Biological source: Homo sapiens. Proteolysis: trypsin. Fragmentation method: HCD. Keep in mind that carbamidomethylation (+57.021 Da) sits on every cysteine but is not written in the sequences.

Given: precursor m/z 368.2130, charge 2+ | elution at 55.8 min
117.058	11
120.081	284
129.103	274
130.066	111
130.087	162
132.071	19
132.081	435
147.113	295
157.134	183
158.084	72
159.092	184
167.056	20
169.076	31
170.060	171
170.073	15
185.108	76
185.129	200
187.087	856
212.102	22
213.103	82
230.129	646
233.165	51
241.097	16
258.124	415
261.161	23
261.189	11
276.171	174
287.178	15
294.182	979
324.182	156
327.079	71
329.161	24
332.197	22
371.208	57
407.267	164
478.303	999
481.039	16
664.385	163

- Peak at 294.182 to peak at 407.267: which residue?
  A difference of 113.085 is observed; it matches leucine or isoleucine (L/I), residue mass 113.084.

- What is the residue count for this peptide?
  The peptide is 6 residues long.

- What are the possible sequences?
  AWAIFK
Confidence: 90%
Runners-up: AWALFK, probability 10%
The sequence fits with Ile and with Leu.

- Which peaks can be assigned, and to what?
  478.303 (y4) | 294.182 (y2) | 230.129 (a2) | 258.124 (b2) | 147.113 (y1) | 120.081 (immonium F) | 129.103 (y1-H2O) | 185.129 (int. AI) | 159.092 (immonium W) | 157.134 (int. AI-CO) | 276.171 (y2-H2O) | 407.267 (y3) | 664.385 (y5) | 130.087 (y1-NH3) | 324.182 (y5-NH3++) | 371.208 (int. WAI) | 233.165 (int. IF-CO) | 329.161 (b3) | 261.161 (int. IF) | 332.197 (int. AIF)